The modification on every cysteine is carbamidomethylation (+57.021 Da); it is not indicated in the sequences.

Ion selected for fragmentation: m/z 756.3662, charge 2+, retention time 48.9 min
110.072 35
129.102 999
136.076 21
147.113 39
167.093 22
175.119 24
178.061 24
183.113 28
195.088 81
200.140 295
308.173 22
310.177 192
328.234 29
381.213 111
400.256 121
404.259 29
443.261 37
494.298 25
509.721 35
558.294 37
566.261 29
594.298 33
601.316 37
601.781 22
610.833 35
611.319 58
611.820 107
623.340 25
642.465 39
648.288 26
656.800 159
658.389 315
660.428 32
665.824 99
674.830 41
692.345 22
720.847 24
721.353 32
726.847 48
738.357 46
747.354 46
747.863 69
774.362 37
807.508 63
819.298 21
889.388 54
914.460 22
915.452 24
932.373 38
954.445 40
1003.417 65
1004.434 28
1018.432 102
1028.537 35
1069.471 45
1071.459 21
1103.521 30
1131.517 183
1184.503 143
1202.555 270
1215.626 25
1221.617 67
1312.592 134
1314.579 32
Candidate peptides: {"AKKDDTDDEIAKY": "almost certain, 99%"}
Calculated mass: 1510.7151 Da; Backbone bonds with an ion: 11 of 12; From protein: Calnexin (CANX, P27824); Location: 88-100; Organism: Homo sapiens; Observed mass: 1510.718 Da
Matched peaks:
110.072 35 n/a
129.102 999 n/a
136.076 21 Imm-Y
147.113 39 n/a
167.093 22 n/a
175.119 24 n/a
178.061 24 n/a
183.113 28 b2-NH3
195.088 81 n/a
200.140 295 b2
308.173 22 n/a
310.177 192 y2
328.234 29 b3
381.213 111 y3
400.256 121 n/a
404.259 29 n/a
443.261 37 b4
494.298 25 y4
509.721 35 b9^2
558.294 37 n/a
566.261 29 b10^2
594.298 33 n/a
601.316 37 n/a
601.781 22 b11^2
610.833 35 n/a
611.319 58 n/a
611.820 107 n/a
623.340 25 y5
642.465 39 n/a
648.288 26 y11-NH3^2
656.800 159 y11^2
658.389 315 n/a
660.428 32 n/a
665.824 99 b12^2
674.830 41 n/a
692.345 22 n/a
720.847 24 y12^2
721.353 32 y12^2 13C
726.847 48 n/a
738.357 46 n/a
747.354 46 parent-H2O^2
747.863 69 n/a
774.362 37 b7
807.508 63 n/a
819.298 21 n/a
889.388 54 b8
914.460 22 n/a
915.452 24 n/a
932.373 38 n/a
954.445 40 y8
1003.417 65 n/a
1004.434 28 n/a
1018.432 102 b9
1028.537 35 n/a
1069.471 45 y9
1071.459 21 n/a
1103.521 30 a10
1131.517 183 b10
1184.503 143 y10
1202.555 270 b11
1215.626 25 n/a
1221.617 67 n/a
1312.592 134 y11
1314.579 32 n/a

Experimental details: This one is from Homo sapiens. Spectra were acquired by HCD fragmentation.